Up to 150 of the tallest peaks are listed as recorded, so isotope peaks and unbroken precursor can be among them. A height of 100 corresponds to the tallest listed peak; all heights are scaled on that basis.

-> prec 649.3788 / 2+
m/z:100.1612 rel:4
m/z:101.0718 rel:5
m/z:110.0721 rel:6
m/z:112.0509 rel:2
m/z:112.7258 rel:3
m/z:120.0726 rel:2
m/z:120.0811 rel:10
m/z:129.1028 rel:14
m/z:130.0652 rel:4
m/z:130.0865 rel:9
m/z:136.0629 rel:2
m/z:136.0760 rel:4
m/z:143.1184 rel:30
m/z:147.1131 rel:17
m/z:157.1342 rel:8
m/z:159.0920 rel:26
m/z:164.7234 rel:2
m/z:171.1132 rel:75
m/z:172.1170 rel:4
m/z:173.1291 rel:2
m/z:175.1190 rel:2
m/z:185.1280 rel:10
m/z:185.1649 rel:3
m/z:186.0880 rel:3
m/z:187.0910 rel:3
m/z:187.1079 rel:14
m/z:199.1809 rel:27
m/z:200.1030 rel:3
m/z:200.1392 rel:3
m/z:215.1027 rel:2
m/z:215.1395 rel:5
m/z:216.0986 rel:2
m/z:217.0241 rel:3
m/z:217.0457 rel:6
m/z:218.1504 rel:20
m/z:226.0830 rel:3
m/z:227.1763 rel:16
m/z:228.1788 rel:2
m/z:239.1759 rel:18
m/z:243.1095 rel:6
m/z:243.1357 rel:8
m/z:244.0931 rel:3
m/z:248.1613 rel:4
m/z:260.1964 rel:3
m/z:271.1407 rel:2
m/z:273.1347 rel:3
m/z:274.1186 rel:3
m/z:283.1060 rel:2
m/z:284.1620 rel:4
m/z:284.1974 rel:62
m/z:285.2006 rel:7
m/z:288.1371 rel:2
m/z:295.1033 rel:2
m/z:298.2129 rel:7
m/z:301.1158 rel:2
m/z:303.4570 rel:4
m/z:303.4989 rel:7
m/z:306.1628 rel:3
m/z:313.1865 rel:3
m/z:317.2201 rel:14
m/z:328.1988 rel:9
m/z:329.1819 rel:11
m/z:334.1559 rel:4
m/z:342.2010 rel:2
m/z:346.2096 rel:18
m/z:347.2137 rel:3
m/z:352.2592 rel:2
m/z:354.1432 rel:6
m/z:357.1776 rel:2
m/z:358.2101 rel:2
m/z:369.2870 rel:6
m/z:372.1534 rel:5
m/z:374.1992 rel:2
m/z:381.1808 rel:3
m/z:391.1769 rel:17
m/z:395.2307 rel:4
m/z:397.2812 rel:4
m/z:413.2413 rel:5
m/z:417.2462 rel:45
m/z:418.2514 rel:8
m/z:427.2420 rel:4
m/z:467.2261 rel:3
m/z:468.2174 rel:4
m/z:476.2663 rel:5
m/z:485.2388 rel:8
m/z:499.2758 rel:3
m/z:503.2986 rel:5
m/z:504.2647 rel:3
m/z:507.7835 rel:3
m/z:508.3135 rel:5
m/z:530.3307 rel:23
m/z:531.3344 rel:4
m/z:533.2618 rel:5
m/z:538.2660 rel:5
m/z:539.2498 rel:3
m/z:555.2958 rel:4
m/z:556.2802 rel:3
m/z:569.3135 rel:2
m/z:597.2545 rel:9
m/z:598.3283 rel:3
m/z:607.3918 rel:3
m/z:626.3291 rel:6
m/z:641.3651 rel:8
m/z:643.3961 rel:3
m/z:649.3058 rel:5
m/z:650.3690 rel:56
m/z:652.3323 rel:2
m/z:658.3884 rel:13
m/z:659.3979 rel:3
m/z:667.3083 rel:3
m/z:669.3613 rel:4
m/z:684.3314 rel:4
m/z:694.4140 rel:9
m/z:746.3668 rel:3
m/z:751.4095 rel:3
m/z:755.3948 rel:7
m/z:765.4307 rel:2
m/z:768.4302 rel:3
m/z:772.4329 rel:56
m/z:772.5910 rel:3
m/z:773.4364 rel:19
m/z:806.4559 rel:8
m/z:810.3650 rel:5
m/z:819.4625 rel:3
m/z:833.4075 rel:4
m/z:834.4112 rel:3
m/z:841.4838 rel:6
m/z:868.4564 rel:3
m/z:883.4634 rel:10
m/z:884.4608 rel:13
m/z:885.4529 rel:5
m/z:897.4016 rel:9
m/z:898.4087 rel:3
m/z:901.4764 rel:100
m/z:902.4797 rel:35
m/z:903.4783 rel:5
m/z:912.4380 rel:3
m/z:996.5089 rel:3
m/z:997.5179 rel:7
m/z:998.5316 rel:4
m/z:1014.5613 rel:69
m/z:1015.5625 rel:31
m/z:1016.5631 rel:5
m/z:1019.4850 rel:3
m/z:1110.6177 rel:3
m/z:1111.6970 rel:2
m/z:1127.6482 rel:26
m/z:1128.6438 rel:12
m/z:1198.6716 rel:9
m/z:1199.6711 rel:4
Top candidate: VALLENQLAQAK (confidence 0.99)
Molecular formula: C57H100N16O18 | Theoretical neutral mass: 1296.7402 Da | Bond coverage: 11 of 11 | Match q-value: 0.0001 | Stretches of unproven order: none
Explained peaks: immonium Q 101.0718; y1-H2O 129.1028; y1-NH3 130.0865; a2 143.1184; y1 147.1131; AL-CO internal 157.1342; b2 171.1132; b2 iso1 172.1170; AL internal 185.1280; LL-CO internal 199.1809; AQ internal 200.1030; y2-H2O 200.1392; LE-CO internal 215.1395; EN-CO internal 216.0986; y2 218.1504; EN-H2O internal 226.0830; LL internal 227.1763; LL internal iso1 228.1788; NQ internal 243.1095; LE internal 243.1357; EN internal 244.0931; AQA internal 271.1407; b3 284.1974; b3 iso1 285.2006; ALL internal 298.2129; QLA internal 313.1865; y3-H2O 328.1988; y3-NH3 329.1819; y3 346.2096; y3 iso1 347.2137; ENQ-H2O internal 354.1432; LEN internal 357.1776; a4 369.2870; ENQ internal 372.1534; b4 397.2812; y4 417.2462; y4 iso1 418.2514; LENQ internal 485.2388; y9-NH3++ 499.2758; y9++ 507.7835; b5-H2O 508.3135; y5 530.3307; y5 iso1 531.3344; y6-NH3 641.3651; y6 658.3884; y6 iso1 659.3979; b7 768.4302; y7 772.4329; y7 iso1 773.4364; y8-H2O 883.4634; y8 901.4764; y8 iso1 902.4797; y8 iso2 903.4783; y9 1014.5613; y9 iso1 1015.5625; y9 iso2 1016.5631; y10-NH3 1110.6177; y10 1127.6482; y10 iso1 1128.6438; y11 1198.6716; y11 iso1 1199.6711

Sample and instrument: The sample originates from Drosophila melanogaster. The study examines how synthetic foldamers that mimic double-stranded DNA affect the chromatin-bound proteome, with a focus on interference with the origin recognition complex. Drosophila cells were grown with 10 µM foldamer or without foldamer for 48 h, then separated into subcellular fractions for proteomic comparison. Sample details: material: cultured cells; medium: Schneider's Drosophila medium; time: 48 h. The peptides come from proteins digested with trypsin. Fragmentation was carried out by HCD, with Q Exactive HF as the instrument.